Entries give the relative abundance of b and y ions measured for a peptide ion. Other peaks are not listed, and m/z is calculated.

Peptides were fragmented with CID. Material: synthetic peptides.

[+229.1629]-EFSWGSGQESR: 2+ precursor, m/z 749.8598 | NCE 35
262.151 50 y2
332.156 3 y6++
359.213 57 b1
391.194 3 y3
506.281 40 b2
519.252 3 y4
576.274 19 y5
593.313 58 b3
663.306 15 y6
720.327 56 y7
779.393 36 b4
836.414 37 b5
906.406 50 y8
923.446 36 b6
980.468 17 b7
993.438 66 y9
1108.526 38 b8
1140.507 87 y10
1237.569 100 b9
1324.601 21 b10

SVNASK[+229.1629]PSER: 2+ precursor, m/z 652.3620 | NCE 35
301.151 10 b3
304.162 4 y2
372.188 6 b4
391.194 4 y3
423.256 18 y5++
457.269 3 b7++
459.220 9 b5
466.772 20 y6++
488.246 73 y4
500.785 4 b8++
502.290 51 y7++
559.312 100 y8++
565.306 10 b9++
608.846 30 y9++
816.478 88 b6
845.504 15 y5
913.530 3 b7
932.536 24 y6
1000.562 6 b8
1003.573 14 y7
1117.616 12 y8
1129.605 51 b9

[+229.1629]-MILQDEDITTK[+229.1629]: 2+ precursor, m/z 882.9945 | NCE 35
361.211 45 b1
376.276 23 y1
474.295 54 b2
477.323 22 y2
578.371 41 y3
587.379 41 b3
691.455 98 y4
715.437 33 b4
806.482 30 y5
830.464 94 b5
935.525 72 y6
959.507 20 b6
1050.552 43 y7
1074.534 100 b7
1178.610 28 y8
1187.618 25 b8
1288.666 13 b9
1291.694 52 y9
1389.713 6 b10
1404.778 29 y10